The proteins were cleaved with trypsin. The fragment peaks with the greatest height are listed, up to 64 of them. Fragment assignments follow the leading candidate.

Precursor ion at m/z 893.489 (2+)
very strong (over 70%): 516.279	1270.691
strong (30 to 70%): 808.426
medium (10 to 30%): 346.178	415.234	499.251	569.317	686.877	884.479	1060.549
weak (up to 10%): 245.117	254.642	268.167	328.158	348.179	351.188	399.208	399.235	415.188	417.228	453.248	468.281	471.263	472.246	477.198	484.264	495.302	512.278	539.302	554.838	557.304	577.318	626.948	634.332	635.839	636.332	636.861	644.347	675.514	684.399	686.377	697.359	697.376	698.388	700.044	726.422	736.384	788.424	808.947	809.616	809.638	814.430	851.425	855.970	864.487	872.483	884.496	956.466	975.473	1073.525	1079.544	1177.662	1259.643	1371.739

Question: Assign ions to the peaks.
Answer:
y3 +SHR: 399.208
y5 +GL: 569.317
y6 +Q: 697.376
y9 +SYI: 1060.549
y11 +PL: 1270.691
y11++: 635.839
y12 +T: 1371.739
y12++: 686.377
y14++ +PF: 808.426
b2 +(cam)-LP: 268.167
b3 +F: 415.234
b4 +T: 516.279
b6 +PL: 726.422
p-H2O++: 884.479
int. PFT: 346.178

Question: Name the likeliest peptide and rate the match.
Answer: (cam)-LPFTPLSYIQGLSHR
Estimated probability: 90%

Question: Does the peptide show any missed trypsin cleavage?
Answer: None were missed.

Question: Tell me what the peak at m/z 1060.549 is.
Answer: You are looking at y9 at m/z 1060.549, which corresponds to the last 9 residues (SYIQGLSHR), charge 1+.